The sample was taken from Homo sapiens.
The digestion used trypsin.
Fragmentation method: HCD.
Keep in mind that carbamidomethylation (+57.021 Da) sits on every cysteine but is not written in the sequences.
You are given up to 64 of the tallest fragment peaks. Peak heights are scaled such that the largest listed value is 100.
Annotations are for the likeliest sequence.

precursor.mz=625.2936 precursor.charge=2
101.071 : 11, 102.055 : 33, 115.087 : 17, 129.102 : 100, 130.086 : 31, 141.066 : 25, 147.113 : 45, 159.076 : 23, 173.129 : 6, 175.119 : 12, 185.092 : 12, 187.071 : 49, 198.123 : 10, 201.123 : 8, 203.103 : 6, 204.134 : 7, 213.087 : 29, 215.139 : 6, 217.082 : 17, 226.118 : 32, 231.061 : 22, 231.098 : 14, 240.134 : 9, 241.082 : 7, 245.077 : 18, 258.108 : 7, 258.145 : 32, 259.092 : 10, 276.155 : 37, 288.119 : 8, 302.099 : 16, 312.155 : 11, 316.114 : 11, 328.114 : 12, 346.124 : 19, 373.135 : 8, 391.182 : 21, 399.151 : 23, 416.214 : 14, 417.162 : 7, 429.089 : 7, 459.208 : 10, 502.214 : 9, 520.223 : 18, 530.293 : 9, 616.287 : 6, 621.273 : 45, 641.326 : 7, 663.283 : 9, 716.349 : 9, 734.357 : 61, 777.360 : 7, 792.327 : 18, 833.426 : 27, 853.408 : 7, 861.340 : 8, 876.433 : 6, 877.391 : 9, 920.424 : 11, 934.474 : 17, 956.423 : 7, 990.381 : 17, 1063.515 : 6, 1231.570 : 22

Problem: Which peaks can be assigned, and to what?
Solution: 147.113 = y1 | 276.155 = y2 | 391.182 = y3 | 520.223 = y4 | 621.273 = y5 | 734.357 = y6 | 833.426 = y7 | 934.474 = y8 | 1063.515 = y9 | 187.071 = b2 | 316.114 = b3 | 417.162 = b4 | 129.102 = y1-H2O | 130.086 = y1-NH3 | 258.145 = y2-H2O | 502.214 = y4-H2O | 716.349 = y6-H2O | 399.151 = b4-H2O | 956.423 = b9-H2O | 159.076 = a2 | 288.119 = a3 | 616.287 = prec-H2O++ | 173.129 = internal TV-CO | 201.123 = internal TV | 203.103 = internal Q(deam)T-CO | 213.087 = internal Q(deam)T-H2O | 215.139 = internal LT | 217.082 = internal DQ(deam)-CO | 231.098 = internal Q(deam)T | 245.077 = internal DQ(deam) | 328.114 = internal DQ(deam)T-H2O | 346.124 = internal DQ(deam)T | 459.208 = internal LTED | 102.055 = immonium E

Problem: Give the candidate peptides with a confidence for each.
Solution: ADQ(deam)TVLTEDEK (confidence 0.99)

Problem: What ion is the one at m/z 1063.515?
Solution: m/z 1063.515 corresponds to y9, i.e. the last 9 residues (QTVLTEDEK), charge 1+.

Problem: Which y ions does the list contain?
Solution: y1, y2, y3, y4, y5, y6, y7, y8 and y9.

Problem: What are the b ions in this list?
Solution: b2, b3 and b4.